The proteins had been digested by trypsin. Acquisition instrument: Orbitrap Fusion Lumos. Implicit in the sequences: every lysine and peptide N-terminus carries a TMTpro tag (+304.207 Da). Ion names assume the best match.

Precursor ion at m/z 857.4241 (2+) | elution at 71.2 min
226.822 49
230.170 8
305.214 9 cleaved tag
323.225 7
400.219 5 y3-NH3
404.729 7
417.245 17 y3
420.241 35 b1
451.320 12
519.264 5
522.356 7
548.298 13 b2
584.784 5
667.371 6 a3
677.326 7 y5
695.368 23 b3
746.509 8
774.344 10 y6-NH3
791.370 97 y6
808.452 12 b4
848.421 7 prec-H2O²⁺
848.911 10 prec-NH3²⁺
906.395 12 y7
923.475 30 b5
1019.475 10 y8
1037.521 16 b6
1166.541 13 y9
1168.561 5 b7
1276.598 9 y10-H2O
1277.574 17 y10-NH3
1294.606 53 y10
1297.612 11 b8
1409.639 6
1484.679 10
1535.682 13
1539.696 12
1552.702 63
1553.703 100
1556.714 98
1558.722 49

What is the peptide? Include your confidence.
DQFLDNMELER (confidence 0.99)

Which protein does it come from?
Elongation factor 4 (lepA, P60930), residues 40 to 50.

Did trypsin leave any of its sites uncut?
Zero.